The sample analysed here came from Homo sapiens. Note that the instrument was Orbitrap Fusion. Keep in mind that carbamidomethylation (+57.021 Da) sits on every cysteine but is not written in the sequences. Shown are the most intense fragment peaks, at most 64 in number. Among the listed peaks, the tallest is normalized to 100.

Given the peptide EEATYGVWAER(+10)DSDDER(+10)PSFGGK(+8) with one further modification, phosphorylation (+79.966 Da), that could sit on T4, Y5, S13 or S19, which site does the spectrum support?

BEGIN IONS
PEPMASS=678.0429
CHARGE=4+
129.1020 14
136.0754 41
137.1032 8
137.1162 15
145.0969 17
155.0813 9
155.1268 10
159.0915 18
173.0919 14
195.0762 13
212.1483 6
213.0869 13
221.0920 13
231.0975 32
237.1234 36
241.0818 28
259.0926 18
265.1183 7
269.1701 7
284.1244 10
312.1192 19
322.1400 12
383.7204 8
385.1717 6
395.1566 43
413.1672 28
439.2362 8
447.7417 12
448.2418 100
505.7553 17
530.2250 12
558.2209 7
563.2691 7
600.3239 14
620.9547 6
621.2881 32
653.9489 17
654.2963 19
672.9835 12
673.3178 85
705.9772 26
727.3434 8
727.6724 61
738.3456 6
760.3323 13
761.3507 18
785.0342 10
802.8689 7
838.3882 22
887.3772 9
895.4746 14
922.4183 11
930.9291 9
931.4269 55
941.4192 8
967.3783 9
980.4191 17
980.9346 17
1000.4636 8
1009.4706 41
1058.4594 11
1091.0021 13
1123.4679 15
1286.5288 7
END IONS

The modification resides on S13; written in full, EEATYGVWAER(+10)DS(ph)DDER(+10)PSFGGK(+8). y8++ at 448.2418, y9++ at 505.7553 and y6 at 600.3239: consistent with S13, not with S19. For y16+++ at 653.9489, y18+++ at 705.9772 and y16++ at 980.4191, S13 gives a match and placement on Y5 gives none. A modification at S13 accounts for y16+++ at 653.9489, y18+++ at 705.9772 and y16++ at 980.4191, whereas one at T4 does not.

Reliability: 99%
Ions assigned: 448.24 -> y8++, 931.43 -> y16-H3PO4++, 1009.47 -> y18-H3PO4++, 136.08 -> immonium Y, 237.12 -> int(TY-CO), 231.10 -> a2, 241.08 -> b2-H2O, 413.17 -> b4-H2O, 705.98 -> y18+++, 838.39 -> y15-H3PO4++, 312.12 -> b3-H2O, 259.09 -> b2, 159.09 -> immonium W, 505.76 -> y9++, 980.93 -> y16++ 13C, 980.42 -> y16++, 145.10 -> int(AT-CO), 653.95 -> y16+++, 137.12 -> y1-H2O, 600.32 -> y6, 173.09 -> int(AT), 895.47 -> y8, 221.09 -> int(YG), 760.33 -> y19+++, 1091.00 -> y19-H3PO4++, 322.14 -> int(TYG), 1058.46 -> y18++, 155.13 -> y1, 887.38 -> y15++, 155.08 -> int(AT-H2O), 439.24 -> y8-H2O++, 383.72 -> y7++, 265.12 -> int(TY), 802.87 -> y14-H3PO4++, 269.17 -> y3, 563.27 -> y10++, 212.15 -> y2, 738.35 -> y13-H3PO4++